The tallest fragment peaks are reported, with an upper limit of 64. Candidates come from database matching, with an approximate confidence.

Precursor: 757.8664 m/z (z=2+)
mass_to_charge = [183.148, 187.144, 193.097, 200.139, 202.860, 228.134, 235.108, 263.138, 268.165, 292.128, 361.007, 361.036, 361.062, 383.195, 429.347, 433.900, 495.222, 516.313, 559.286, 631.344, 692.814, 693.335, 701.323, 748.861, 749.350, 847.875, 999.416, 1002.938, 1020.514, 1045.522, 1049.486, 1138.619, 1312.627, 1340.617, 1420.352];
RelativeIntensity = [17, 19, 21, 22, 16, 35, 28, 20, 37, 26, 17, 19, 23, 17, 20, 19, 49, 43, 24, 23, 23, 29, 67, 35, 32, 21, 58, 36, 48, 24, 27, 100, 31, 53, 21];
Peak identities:
y11++: 701.323
b8: 999.416
b11: 1340.617
b4: 495.222
y8: 1020.514
y4: 516.313
precursor-H2O++: 748.861
precursor-NH3++: 749.350
a11: 1312.627
y11-NH3++: 692.814
y5: 631.344
a2: 183.148
Peptide candidates:
  IPFDFQNDVIER with a sodium ion in place of a proton (+21.982 Da); the site is not settled | about even
Measured neutral mass: 1513.718 Da

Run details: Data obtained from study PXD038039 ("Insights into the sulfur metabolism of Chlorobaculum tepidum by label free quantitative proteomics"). Sample origin: Chlorobaculum tepidum TLS. Conditions of this sample: material: whole cell lysate; time: 40 hours post incubation. Enzymatic digestion was performed using trypsin. Fragmentation type: HCD.